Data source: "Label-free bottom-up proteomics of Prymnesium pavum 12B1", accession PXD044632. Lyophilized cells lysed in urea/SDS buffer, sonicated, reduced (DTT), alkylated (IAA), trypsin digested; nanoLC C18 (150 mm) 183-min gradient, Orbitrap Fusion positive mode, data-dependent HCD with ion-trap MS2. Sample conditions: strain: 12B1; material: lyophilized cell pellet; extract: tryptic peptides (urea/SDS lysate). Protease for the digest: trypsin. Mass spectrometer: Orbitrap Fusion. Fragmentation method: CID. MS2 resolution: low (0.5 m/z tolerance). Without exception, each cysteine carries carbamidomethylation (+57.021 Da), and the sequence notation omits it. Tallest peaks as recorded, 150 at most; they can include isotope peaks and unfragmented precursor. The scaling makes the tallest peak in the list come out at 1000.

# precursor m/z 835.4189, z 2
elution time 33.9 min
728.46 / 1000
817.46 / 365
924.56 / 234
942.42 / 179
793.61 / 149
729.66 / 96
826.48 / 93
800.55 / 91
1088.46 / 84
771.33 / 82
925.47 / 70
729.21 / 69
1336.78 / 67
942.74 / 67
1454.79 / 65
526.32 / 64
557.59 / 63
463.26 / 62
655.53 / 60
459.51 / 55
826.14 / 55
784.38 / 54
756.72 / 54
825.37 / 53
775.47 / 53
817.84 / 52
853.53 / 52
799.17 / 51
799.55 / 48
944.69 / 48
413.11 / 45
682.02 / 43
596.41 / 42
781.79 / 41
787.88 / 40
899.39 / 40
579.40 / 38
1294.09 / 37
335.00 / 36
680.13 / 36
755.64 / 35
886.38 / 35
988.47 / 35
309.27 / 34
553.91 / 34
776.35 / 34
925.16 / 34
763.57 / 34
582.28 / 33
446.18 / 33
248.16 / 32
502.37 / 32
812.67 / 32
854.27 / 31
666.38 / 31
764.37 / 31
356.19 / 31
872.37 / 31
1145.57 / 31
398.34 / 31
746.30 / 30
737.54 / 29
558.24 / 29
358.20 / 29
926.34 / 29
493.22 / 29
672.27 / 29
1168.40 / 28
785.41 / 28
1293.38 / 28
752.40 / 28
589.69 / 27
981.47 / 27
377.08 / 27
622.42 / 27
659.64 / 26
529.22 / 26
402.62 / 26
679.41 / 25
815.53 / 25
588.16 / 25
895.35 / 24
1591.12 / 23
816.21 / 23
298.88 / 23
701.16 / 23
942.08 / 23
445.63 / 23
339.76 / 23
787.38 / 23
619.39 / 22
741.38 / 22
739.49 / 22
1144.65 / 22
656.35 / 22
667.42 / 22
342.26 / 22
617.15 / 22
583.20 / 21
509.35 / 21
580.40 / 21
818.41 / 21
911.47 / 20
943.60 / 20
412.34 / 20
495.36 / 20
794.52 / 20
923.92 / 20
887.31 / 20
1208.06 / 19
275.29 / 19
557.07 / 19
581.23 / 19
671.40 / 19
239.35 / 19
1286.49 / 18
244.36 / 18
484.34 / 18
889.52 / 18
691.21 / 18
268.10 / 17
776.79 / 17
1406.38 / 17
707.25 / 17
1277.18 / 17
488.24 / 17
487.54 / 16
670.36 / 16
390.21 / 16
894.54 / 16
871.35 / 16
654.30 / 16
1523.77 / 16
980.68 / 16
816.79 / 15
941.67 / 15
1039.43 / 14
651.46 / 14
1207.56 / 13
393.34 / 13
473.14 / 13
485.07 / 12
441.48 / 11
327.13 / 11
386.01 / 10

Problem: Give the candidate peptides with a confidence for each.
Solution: VAAAAAAEESAPPAQTSK, 0.99

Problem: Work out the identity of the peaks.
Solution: 728.46 [y7] | 924.56 [b11-H2O] | 942.42 [b11] | 826.48 [prec-H2O 2+] | 526.32 [b7] | 463.26 [y4] | 784.38 [b9] | 853.53 [b10-H2O] | 799.55 [y8] | 356.19 [a5] | 785.41 [b9 M+1] | 1144.65 [y11] | 1523.77 [b17]

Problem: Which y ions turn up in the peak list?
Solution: y4, y7, y8 and y11.

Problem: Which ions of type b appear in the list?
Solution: b7, b9, b11 and b17.

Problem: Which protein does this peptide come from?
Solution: RNA helicase (AB1Y20_012862, A0AB34IJT3), residues 110 to 127.